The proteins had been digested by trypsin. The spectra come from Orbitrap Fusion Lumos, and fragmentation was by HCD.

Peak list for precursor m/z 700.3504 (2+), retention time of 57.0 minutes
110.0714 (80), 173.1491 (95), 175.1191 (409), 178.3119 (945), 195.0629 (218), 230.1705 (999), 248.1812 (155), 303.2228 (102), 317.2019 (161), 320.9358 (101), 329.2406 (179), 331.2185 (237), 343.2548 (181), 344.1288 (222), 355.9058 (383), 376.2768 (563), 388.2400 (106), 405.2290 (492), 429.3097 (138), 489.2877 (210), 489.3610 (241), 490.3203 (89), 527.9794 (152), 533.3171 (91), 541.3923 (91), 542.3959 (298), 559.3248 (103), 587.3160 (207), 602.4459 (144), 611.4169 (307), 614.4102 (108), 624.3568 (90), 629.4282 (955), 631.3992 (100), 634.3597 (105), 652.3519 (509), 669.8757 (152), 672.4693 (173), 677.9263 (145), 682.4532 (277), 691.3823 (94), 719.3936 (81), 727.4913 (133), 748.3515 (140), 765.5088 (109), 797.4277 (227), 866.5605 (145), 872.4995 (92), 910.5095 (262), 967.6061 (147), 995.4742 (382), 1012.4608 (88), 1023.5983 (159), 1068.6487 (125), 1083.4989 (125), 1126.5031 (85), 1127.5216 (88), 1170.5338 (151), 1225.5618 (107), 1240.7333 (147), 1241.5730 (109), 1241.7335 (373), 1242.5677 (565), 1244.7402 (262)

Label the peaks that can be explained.
175.1191 = y1; 405.2290 = y3; 748.3515 = y6; 1012.4608 = y8; 1083.4989 = y9; 317.2019 = b1; 388.2400 = b2; 489.2877 = b3; 652.3519 = b4; 995.4742 = b7; 1126.5031 = b8; 624.3568 = a4; 230.1705 = cleaved tag

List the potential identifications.
  (+229.16)-SATYPMDMVR: 0.99

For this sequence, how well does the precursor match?
The mass error is +1.7 ppm, as the calculated m/z is 700.3492.

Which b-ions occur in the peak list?
b1, b2, b3, b4, b7 and b8.